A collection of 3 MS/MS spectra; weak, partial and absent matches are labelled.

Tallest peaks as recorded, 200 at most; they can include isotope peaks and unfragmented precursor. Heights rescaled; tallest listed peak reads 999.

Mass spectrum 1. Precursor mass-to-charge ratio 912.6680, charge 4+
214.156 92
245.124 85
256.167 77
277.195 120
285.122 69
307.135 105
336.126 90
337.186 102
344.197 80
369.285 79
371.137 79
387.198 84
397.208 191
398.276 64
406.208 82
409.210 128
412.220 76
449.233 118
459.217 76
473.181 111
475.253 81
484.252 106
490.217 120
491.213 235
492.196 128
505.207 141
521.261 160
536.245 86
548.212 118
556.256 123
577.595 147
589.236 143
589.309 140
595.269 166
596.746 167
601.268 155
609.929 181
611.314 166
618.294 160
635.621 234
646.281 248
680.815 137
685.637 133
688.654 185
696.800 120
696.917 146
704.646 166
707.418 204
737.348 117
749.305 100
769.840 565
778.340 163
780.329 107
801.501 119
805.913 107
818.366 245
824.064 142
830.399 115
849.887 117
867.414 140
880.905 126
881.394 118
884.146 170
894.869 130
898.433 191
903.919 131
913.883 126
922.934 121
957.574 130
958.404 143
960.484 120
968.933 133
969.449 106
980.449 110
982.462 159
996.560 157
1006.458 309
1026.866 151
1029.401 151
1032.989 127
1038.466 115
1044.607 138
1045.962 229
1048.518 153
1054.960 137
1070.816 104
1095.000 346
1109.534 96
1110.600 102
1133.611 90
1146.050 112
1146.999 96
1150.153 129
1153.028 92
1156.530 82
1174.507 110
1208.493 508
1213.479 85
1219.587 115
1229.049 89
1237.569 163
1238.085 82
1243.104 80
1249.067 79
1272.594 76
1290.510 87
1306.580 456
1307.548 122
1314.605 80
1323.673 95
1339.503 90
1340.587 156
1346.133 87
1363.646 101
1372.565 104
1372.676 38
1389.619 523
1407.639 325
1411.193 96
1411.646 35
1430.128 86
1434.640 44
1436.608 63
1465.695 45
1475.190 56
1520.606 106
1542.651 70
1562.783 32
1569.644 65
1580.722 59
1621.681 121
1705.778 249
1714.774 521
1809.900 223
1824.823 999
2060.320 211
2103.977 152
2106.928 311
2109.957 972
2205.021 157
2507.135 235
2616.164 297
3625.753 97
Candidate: KAHC(cam)LSEVEHDTMPADLPAIAADFVEDQEVC(cam)K plus a sodium ion in place of a proton (+21.982 Da), site not determined (confidence 40%); something unlisted (confidence 60%)
Fragment annotation: {"256.167": "int AIA", "397.208": "int PADL", "406.208": "y3", "491.213": "int FVED", "646.281": "y5-NH3", "769.840": "b13++", "778.340": "y6", "818.366": "b14++", "881.394": "b24+++", "1006.458": "y8", "1038.466": "b28+++", "1150.153": "y30+++", "1174.507": "b10-NH3", "1229.049": "y22++", "1290.510": "y10", "1306.580": "b11", "1389.619": "b12-H2O", "1407.639": "b12", "1411.646": "y25++", "2109.957": "y19"}

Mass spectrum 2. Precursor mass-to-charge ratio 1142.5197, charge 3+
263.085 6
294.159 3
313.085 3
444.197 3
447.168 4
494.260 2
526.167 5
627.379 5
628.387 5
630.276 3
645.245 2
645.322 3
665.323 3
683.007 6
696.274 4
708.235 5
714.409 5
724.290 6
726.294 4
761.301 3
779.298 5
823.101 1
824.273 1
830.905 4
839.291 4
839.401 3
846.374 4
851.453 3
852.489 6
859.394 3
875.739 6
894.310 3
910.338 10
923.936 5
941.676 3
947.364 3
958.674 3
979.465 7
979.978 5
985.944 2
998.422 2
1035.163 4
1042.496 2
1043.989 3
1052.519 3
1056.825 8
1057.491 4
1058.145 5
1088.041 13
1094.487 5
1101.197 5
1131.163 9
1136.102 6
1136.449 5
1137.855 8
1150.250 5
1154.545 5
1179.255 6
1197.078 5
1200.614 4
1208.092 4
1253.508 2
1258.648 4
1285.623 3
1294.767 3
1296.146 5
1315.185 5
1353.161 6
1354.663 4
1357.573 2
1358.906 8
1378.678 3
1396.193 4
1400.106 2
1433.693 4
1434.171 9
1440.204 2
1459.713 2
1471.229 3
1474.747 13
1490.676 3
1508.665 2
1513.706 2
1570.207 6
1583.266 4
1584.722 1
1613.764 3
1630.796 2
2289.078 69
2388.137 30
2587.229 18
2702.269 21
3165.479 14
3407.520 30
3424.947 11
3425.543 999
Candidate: MEWNYDAQVN(deam)AQQWADKC(cam)TFSHSPIELR (confidence 35%); MEWNYDAQVNAQ(deam)QWADKC(cam)TFSHSPIELR (confidence 10%); MEWNYDAQVNAQQ(deam)WADKC(cam)TFSHSPIELR (confidence 10%); something unlisted (confidence 45%)
Too few site-determining ions to place the modification firmly.
Fragment annotation (first sequence): {"447.168": "b3", "627.379": "y5", "665.323": "y11-NH3++", "714.409": "y6", "830.905": "y14++", "910.338": "b7", "979.465": "y16-NH3++", "1285.623": "y22-NH3++", "1474.747": "y12", "2289.078": "y19", "2388.137": "y20", "2587.229": "y22", "2702.269": "y23", "3165.479": "y26", "3425.543": "p"}

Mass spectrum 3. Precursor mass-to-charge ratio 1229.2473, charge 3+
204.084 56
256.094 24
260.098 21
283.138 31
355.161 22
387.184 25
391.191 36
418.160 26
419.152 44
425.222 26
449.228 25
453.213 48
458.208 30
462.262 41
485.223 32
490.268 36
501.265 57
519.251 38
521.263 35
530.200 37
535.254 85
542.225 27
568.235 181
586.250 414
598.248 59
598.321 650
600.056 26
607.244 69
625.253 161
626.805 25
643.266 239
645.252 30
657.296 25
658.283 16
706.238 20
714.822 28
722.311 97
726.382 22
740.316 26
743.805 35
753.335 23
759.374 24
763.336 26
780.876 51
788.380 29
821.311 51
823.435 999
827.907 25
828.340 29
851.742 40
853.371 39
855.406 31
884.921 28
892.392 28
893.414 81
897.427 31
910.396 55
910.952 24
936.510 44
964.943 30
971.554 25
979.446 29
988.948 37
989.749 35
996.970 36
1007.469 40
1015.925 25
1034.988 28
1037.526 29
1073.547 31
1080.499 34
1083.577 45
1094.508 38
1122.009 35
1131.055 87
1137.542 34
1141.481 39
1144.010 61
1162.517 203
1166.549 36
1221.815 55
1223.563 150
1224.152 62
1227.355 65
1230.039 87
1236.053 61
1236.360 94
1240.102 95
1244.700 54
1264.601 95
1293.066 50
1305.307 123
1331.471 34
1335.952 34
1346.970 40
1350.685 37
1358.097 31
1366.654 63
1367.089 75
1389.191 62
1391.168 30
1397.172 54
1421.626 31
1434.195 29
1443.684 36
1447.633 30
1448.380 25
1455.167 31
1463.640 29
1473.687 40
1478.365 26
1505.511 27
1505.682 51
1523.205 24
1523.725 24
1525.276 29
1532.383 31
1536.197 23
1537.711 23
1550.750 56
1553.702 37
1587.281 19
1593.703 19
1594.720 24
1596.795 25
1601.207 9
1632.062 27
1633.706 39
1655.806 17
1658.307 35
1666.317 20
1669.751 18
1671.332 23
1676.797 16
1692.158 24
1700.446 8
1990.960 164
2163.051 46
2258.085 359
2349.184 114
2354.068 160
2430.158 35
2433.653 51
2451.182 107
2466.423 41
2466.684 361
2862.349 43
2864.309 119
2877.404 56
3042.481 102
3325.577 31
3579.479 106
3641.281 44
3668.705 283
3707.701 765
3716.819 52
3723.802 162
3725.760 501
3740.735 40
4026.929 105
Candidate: TGDSGPAGPP(ox)GPP(ox)GPPGPP(ox)GPPSGGYDFSFLPQPPQEK (confidence 15%); TGDSGPAGPP(ox)GPPGPP(ox)GPP(ox)GPPSGGYDFSFLPQPPQEK (confidence 15%); something unlisted (confidence 70%)
Too few site-determining ions to place the modification firmly.
Fragment annotation (first sequence): {"256.094": "b3-H2O", "355.161": "int PQE", "387.184": "y3-NH3", "418.160": "b5", "501.265": "y4", "535.254": "int PP(ox)GPP(ox)G", "568.235": "b7-H2O", "586.250": "b7", "598.321": "y5", "625.253": "b8-H2O", "643.266": "b8", "722.311": "b9-H2O", "726.382": "y6", "740.316": "b9", "823.435": "y7", "853.371": "b10", "855.406": "y15++", "892.392": "b11-H2O", "910.396": "b11", "936.510": "y8", "1083.577": "y9", "1223.563": "p-NH3+++", "1473.687": "y29++", "1550.750": "y31++", "1990.960": "y18", "2258.085": "y21", "3325.577": "y34"}

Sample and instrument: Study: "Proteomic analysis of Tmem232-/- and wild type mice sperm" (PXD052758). Source organism: Mus musculus. The protease here was trypsin. Recorded on timsTOF Pro. Processing: isotope clusters collapsed and converted to charge 1; other peaks left as measured.